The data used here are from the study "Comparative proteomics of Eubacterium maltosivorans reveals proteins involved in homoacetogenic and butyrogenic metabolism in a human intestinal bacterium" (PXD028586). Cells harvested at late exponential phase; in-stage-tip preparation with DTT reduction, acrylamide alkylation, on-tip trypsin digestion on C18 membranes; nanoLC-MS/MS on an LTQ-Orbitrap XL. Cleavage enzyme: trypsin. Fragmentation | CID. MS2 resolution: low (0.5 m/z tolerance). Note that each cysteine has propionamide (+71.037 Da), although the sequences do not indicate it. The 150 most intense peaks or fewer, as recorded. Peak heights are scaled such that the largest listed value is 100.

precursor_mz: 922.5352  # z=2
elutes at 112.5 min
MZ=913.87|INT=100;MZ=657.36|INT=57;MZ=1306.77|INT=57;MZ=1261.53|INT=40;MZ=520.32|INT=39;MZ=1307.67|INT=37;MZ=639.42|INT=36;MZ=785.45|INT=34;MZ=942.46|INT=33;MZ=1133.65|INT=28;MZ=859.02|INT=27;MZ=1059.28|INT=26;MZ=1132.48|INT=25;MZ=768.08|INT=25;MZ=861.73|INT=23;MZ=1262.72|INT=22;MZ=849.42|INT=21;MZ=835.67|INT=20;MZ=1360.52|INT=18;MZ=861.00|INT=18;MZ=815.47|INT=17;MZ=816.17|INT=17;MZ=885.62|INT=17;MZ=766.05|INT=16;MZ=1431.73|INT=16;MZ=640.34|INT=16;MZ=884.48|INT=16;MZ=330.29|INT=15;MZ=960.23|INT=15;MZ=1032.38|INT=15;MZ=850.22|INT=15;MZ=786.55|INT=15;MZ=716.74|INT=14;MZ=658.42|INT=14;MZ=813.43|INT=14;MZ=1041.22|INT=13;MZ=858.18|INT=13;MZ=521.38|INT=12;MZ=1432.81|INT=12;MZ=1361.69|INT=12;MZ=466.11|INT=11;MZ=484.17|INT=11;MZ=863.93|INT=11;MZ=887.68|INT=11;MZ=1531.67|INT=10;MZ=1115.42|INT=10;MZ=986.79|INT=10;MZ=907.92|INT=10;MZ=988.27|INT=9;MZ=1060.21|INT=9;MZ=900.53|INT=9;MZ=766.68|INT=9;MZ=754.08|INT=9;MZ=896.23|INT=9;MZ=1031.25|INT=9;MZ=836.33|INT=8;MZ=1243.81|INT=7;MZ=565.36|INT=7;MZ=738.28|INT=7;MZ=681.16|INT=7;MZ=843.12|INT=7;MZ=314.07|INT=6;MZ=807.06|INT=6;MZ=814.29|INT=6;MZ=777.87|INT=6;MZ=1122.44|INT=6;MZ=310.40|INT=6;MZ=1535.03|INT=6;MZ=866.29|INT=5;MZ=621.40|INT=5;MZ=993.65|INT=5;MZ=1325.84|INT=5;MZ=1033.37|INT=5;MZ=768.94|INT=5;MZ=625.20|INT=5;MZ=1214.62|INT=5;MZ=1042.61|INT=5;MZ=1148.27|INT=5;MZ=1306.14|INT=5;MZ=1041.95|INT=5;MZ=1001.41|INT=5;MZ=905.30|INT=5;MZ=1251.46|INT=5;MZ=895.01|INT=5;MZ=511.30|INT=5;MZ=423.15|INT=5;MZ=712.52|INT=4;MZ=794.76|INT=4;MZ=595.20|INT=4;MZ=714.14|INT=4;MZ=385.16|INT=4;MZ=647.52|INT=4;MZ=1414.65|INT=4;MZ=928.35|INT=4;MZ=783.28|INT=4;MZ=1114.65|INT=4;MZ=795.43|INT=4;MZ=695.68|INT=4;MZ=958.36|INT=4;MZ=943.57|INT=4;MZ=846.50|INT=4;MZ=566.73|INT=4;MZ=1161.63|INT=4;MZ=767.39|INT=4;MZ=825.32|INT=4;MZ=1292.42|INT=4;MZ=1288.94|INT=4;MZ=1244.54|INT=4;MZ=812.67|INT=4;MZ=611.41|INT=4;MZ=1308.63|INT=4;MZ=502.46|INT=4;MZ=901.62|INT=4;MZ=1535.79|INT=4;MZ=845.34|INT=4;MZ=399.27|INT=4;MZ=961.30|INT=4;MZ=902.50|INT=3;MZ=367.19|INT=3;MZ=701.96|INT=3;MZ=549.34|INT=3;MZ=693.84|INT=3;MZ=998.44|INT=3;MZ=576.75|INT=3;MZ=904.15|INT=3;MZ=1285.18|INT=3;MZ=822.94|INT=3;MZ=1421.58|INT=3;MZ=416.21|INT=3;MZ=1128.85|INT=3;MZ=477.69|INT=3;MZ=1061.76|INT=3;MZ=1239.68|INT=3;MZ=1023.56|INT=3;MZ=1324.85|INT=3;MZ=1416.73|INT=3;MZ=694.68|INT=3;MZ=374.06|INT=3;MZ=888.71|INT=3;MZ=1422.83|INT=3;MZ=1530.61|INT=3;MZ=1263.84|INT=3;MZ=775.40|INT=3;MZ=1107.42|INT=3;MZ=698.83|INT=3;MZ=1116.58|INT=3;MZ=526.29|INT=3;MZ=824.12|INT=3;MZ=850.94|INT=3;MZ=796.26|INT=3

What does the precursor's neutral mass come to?
The value is 1843.056 Da, the product of (m/z − 1.00728) and 2.

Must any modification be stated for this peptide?
Modifications to report: none.

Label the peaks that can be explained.
423.15 [y3 +LYK] | 520.32 [y4 +P] | 657.36 [y5 +H] | 785.45 [y6 +K] | 884.48 [y7 +V] | 1031.25 [y8 +F] | 1132.48 [y9 +T] | 1261.53 [y10 +E] | 1360.52 [y11 +V] | 1431.73 [y12 +A] | 766.05 [y13^2 +V] | 815.47 [y14^2 +V] | 314.07 [b3 +TIV] | 484.17 [b5 +VA] | 813.43 [b8 +VET] | 1421.58 [b13] | 849.42 [b15^2 +LY] | 639.42 [y5-H2O] | 767.39 [y6-H2O] | 1244.54 [y10-NH3] | 1414.65 [y12-NH3] | 466.11 [b5-H2O] | 565.36 [b6-H2O] | 795.43 [b8-H2O] | 942.46 [b9-H2O] | 1306.77 [b12-H2O] | 385.16 [a4] | 913.87 [p-H2O^2] | 521.38 [y4 isotope] | 640.34 [y5-H2O isotope] | 658.42 [y5 isotope] | 786.55 [y6 isotope] | 796.26 [b8-H2O isotope] | 814.29 [b8 isotope] | 943.57 [b9-H2O isotope] | 1262.72 [y10 isotope] | 1307.67 [b12-H2O isotope] | 1361.69 [y11 isotope] | 1432.81 [y12 isotope]

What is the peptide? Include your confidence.
TIVVAVETFVKHPLYK
ID confidence: 99%

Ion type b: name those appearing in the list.
b3, b5, b8, b13 and b15.

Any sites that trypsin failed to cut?
Cleavage did not occur after K11; the total is 1.

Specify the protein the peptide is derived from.
Small ribosomal subunit protein uS17 (rpsQ, A0A4P9C8B3), residues 22 to 37.